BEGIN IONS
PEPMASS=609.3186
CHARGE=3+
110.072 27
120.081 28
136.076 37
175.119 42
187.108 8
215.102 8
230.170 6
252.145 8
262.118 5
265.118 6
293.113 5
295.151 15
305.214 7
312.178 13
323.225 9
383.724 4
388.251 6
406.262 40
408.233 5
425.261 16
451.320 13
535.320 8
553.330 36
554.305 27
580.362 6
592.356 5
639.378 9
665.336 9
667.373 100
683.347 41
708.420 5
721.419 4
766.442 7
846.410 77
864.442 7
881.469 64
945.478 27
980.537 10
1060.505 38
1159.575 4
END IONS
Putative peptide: [+304.2071]-TFNVDVYEEIHR
Match confidence: 99%
Mods: a TMTpro tag on the N-terminus; Calculated mass: 1824.9331 Da; Error: +0.5 ppm; Explained intensity: 92%; Backbone bonds with an ion: 11 of 11; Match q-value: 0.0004; Protein match: COP9 signalosome complex subunit 1 (GPS1, A0A9F2WA70); Location: 125-136; Organism: Python bivittatus; Stretches of unproven order: none
Interpreted peaks: 175.12 y1 +R | 312.18 y2 +H | 425.26 y3 +I | 554.31 y4 +E | 683.35 y5 +E | 846.41 y6 +Y | 945.48 y7 +V | 1060.51 y8 +D | 1159.58 y9 +V | 406.26 b1 +[+304.2071]-T | 553.33 b2 +F | 667.37 b3 +N | 766.44 b4 +V | 881.47 b5 +D | 980.54 b6 +V | 295.15 y2-NH3 | 408.23 y3-NH3 | 665.34 y5-H2O | 535.32 b2-H2O | 864.44 b5-NH3 | 639.38 a3 | 187.11 int(VD-CO) | 215.10 int(VD) | 262.12 int(FN) | 265.12 int(YE-CO) | 293.11 int(YE) | 110.07 H immonium | 120.08 F immonium | 136.08 Y immonium | 305.21 whole tag

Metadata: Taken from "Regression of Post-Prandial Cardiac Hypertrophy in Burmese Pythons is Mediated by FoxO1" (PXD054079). The sample originates from Python bivittatus. Sample conditions: material: heart ventricle tissue; mixed: pooled feeding timepoints (TMT multiplex). Enzyme: trypsin. Data acquired on Q Exactive HF-X. The software merged each recognised isotope cluster into one peak at charge 1.